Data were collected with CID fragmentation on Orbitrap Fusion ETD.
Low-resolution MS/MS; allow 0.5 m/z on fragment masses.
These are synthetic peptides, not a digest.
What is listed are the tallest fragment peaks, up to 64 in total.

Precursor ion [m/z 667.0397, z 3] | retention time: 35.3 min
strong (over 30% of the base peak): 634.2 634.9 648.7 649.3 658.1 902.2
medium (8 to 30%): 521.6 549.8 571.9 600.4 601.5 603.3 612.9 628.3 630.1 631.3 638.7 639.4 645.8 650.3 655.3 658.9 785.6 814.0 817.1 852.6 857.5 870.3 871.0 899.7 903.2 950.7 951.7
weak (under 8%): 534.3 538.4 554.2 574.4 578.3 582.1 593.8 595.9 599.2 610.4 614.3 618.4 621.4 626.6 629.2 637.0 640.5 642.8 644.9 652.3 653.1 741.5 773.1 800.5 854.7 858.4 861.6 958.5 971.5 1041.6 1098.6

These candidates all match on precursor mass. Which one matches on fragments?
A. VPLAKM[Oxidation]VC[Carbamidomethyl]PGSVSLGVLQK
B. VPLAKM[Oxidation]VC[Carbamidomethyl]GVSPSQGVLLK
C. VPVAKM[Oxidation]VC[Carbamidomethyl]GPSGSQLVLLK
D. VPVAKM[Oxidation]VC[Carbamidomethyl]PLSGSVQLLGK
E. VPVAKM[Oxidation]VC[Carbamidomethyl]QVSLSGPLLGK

C fits best. Tally of matched b and y ions: 4 for A, 5 for B, 18 for C, 11 for D and 10 for E.

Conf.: near certain
Fragment annotation:
- 634.2: y18+++
- 902.2: y17++
- 852.6: y16++
- 521.6: y10++
- 950.7: y18++
- 630.1: y12++
- 549.8: y11++
- 817.1: y15++
- 857.5: y8
- 814.0: b16++
- 571.9: b11++
- 600.4: b12++
- 1098.6: y11
- 741.5: b7
- 858.4: y8 M+1
- 800.5: y7
- 1041.6: y10
- 958.5: b9